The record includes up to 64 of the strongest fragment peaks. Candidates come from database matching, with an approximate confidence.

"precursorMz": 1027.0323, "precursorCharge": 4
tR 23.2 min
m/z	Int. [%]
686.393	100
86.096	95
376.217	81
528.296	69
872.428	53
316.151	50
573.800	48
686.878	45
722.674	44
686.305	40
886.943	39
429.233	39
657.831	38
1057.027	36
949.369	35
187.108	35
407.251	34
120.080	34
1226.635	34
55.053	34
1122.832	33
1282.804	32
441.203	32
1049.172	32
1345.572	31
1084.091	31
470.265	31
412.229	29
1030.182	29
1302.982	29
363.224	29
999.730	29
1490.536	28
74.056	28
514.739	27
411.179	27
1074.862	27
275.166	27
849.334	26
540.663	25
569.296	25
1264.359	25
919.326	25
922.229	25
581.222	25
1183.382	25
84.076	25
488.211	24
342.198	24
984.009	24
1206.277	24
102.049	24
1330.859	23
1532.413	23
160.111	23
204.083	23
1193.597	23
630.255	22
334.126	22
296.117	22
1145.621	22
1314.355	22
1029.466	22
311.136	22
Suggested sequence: SVELVQQVDEDDAIYHVISPPIGDDPKPQDFVILASR, probability 60% / something unlisted, probability 40%
Observed mass: 4104.100 Da
Annotated peaks: 1145.621 y10, 1074.862 y29 3+, 187.108 b2, 316.151 b3, 429.233 b4, 528.296 b5, 86.096 imm. L/I, 120.080 imm. F

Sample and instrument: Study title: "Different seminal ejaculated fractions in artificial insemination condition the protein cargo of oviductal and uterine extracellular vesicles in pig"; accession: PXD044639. The sample was prepared from Sus scrofa domesticus. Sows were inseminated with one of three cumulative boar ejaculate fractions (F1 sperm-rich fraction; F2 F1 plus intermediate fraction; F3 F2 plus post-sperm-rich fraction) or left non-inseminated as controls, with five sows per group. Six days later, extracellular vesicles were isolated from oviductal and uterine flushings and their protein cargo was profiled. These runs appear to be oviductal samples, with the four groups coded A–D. Sample details: strain: Large White x Landrace crossbred sows; time: day 6 after onset of estrus or insemination; method: Agilent 6550 Q-TOF, reversed-phase C18, positive ESI, auto MS/MS. Peptides were produced with trypsin as the protease. The method of fragmentation was CID.